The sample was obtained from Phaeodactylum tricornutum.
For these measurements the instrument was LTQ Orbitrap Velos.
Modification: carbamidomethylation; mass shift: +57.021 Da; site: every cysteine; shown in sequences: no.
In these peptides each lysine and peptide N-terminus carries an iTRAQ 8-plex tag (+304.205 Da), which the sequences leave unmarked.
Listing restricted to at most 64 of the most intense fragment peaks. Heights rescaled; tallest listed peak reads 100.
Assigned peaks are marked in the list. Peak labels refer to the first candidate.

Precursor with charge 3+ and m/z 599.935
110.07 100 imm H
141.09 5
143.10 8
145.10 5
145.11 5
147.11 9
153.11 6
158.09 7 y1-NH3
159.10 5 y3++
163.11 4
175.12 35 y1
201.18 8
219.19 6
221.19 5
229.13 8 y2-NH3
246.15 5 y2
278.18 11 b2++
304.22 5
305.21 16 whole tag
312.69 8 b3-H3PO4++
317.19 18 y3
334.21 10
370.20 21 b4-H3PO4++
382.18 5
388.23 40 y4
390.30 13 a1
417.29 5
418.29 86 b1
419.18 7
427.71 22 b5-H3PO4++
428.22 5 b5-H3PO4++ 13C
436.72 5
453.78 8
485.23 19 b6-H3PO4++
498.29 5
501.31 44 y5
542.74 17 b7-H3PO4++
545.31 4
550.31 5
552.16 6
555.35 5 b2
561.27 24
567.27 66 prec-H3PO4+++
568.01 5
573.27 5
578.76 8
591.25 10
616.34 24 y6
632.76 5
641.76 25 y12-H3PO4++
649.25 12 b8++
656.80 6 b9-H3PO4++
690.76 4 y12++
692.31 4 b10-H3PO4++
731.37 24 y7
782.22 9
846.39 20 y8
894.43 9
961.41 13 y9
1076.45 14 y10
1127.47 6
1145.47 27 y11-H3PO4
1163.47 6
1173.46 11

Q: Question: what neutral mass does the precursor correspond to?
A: With 1.00728 as the proton mass, (m/z − 1.00728) × 3 = 1796.783 Da.

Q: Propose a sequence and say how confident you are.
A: IHS(+79.97)DDDDDLAAAR (confidence 0.99)

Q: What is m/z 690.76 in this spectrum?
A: That peak, m/z 690.76, is y12++: the last 12 residues (HSDDDDDLAAAR), charge 2+.

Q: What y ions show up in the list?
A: y1, y2, y3, y4, y5, y6, y7, y8, y9, y10 and y12.

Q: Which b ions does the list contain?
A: b1, b2 and b8.